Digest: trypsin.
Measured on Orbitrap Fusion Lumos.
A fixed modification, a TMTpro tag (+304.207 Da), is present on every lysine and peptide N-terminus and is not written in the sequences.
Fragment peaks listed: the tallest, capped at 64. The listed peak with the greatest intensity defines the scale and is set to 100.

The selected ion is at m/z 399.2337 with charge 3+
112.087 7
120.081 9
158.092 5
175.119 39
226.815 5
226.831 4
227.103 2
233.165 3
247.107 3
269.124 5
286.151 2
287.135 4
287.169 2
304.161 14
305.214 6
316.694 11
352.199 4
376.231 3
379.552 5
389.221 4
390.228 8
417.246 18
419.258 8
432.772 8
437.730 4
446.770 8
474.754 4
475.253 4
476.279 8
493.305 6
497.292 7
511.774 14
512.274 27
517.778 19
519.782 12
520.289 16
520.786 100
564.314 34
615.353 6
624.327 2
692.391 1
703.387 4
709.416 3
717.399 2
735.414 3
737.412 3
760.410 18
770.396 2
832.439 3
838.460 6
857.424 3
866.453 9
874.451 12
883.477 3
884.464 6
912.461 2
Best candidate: NGRFIER
Conf.: confident
Modifications: only the fixed ones | Molecular formula: C46[13C]7H87N15[15N]2O14 | Calculated monoisotopic mass: 1194.6794 Da | Precursor error: -0.1 ppm | Explained intensity: 41% | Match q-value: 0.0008 | Neutral mass: 1194.679 Da | Order not fixed by the main ion series: none
Fragment annotation:
112.087 7 imm(R-NH3)
120.081 9 imm(F)
158.092 5 y(1)-NH3
175.119 39 y(1)
226.815 5 unassigned
226.831 4 unassigned
227.103 2 unassigned
233.165 3 unassigned
247.107 3 unassigned
269.124 5 unassigned
286.151 2 y(2)-H2O
287.135 4 y(2)-NH3
287.169 2 unassigned
304.161 14 y(2)
305.214 6 whole tag
316.694 11 b(3)²⁺
352.199 4 y(5)-NH3²⁺
376.231 3 unassigned
379.552 5 unassigned
389.221 4 y(6)²⁺
390.228 8 b(4)²⁺
417.246 18 y(3)
419.258 8 b(1)
432.772 8 unassigned
437.730 4 unassigned
446.770 8 b(5)²⁺
474.754 4 unassigned
475.253 4 unassigned
476.279 8 b(2)
493.305 6 unassigned
497.292 7 unassigned
511.774 14 unassigned
512.274 27 unassigned
517.778 19 unassigned
519.782 12 unassigned
520.289 16 unassigned
520.786 100 unassigned
564.314 34 y(4)
615.353 6 b(3)-NH3
624.327 2 unassigned
692.391 1 unassigned
703.387 4 y(5)-NH3
709.416 3 unassigned
717.399 2 unassigned
735.414 3 unassigned
737.412 3 unassigned
760.410 18 y(6)-NH3
770.396 2 unassigned
832.439 3 unassigned
838.460 6 unassigned
857.424 3 unassigned
866.453 9 unassigned
874.451 12 unassigned
883.477 3 unassigned
884.464 6 unassigned
912.461 2 unassigned